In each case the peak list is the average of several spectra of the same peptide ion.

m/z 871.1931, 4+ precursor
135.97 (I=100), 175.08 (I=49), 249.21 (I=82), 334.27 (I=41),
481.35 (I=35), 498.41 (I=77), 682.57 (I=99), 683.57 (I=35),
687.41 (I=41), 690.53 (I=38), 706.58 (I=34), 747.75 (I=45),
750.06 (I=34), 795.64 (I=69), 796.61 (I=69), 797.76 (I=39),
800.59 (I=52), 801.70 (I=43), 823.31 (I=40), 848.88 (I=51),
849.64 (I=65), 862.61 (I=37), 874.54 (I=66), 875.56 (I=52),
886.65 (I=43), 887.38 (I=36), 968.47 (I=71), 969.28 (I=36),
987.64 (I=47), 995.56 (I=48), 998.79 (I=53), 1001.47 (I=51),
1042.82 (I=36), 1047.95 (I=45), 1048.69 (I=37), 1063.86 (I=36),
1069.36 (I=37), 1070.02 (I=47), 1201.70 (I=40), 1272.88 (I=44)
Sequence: YLGM[Oxidation]VNMIGTHFEENHVATGFANHLAIPILR
Posterior probability: 60%
Not ruled out: YLGMVNM[Oxidation]IGTHFEENHVATGFANHLAIPILR, 35%
Positional isomers that this scan does not fully resolve.
Marked peaks for the leading candidate:
135.97 (I=100) ?, 175.08 (I=49) y1, 249.21 (I=82) a2, 334.27 (I=41) b3,
481.35 (I=35) b4, 498.41 (I=77) y4, 682.57 (I=99) y6, 683.57 (I=35) y6 isotope,
687.41 (I=41) b18 3+, 690.53 (I=38) ?, 706.58 (I=34) ?, 747.75 (I=45) y14 2+,
750.06 (I=34) ?, 795.64 (I=69) y7, 796.61 (I=69) ?, 797.76 (I=39) ?,
800.59 (I=52) ?, 801.70 (I=43) ?, 823.31 (I=40) ?, 848.88 (I=51) y23 3+,
849.64 (I=65) ?, 862.61 (I=37) ?, 874.54 (I=66) ?, 875.56 (I=52) ?,
886.65 (I=43) y24 3+, 887.38 (I=36) ?, 968.47 (I=71) y26 3+, 969.28 (I=36) ?,
987.64 (I=47) ?, 995.56 (I=48) b9, 998.79 (I=53) ?, 1001.47 (I=51) y27 3+,
1042.82 (I=36) ?, 1047.95 (I=45) ?, 1048.69 (I=37) ?, 1063.86 (I=36) ?,
1069.36 (I=37) y29 3+, 1070.02 (I=47) ?, 1201.70 (I=40) ?, 1272.88 (I=44) y23 2+

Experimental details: In terms of species, the sample is from Zea mays. Fragmentation: HCD. Fragment masses are of low resolution, good to about 0.5 m/z.